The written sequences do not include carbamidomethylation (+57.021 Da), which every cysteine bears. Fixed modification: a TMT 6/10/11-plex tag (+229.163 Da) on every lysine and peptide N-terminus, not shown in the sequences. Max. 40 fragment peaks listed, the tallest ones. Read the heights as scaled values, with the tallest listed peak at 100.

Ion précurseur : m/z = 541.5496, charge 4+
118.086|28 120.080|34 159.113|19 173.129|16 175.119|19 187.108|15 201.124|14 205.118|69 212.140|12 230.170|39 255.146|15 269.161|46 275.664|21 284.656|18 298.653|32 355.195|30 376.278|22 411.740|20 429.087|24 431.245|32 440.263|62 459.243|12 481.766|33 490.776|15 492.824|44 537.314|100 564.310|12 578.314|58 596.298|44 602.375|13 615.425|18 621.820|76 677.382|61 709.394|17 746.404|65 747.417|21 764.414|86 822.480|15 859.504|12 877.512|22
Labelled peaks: {"120.080": "imm F", "175.119": "y1", "230.170": "tag ion", "255.146": "y2-NH3", "269.161": "y5++", "298.653": "b3++", "355.195": "b4++", "411.740": "b5++", "431.245": "a2", "440.263": "y4", "459.243": "b2", "481.766": "b7-H2O++", "490.776": "b7++", "537.314": "y5", "564.310": "b8++", "596.298": "b3", "621.820": "b9++", "709.394": "b4", "822.480": "b5"}
Likeliest peptide: DNHLLGTFDLTGIPPAPR - 99%
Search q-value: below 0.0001 | Protein match: Endoplasmic reticulum chaperone BiP (Hspa5, P06761) | Protein's organism: Rattus norvegicus | Measured neutral mass: 2162.169 Da

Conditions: In terms of species, the sample is from Rattus norvegicus. Sample details: strain: INS-1E; material: cell lysate; medium: Krebs-Ringer bicarbonate HEPES buffer; multiplexed conditions: high glucose 16.7 mM and low glucose 2.5 mM at 5, 30 and 60 min. The protein sample was treated with trypsin for digestion. Acquisition was done on LTQ Orbitrap Elite.